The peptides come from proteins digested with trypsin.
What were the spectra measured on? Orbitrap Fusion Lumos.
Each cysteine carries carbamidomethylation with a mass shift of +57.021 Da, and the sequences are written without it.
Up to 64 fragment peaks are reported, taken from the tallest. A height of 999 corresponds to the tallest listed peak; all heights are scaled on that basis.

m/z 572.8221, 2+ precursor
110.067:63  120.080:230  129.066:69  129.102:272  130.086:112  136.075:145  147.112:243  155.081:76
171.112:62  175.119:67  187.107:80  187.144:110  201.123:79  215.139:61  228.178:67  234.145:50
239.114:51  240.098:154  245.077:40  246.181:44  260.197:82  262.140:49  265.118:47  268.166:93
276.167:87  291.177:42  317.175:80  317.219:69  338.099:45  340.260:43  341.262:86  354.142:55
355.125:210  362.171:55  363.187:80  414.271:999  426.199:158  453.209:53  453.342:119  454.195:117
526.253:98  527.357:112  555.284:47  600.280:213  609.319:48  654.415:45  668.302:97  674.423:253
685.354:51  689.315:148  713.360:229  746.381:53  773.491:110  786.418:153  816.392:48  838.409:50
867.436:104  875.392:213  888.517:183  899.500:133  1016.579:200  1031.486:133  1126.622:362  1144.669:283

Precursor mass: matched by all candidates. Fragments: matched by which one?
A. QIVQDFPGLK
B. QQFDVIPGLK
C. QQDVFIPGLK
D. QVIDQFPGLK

C

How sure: very strong
Annotation:
ion	m/z
imm. F	120.080
y1-H2O	129.102
y1-NH3	130.086
y1	147.112
internal PG	155.081
internal GL	171.112
b2-H2O	239.114
b2-NH3	240.098
y2	260.197
internal IPG	268.166
y3	317.219
b3-H2O	354.142
b3-NH3	355.125
internal DVF	362.171
y4	414.271
b4-H2O	453.209
b4-NH3	454.195
y5	527.357
b5-H2O	600.280
y6	674.423
b6-H2O	713.360
y7	773.491
b8-H2O	867.436
y8	888.517
y9	1016.579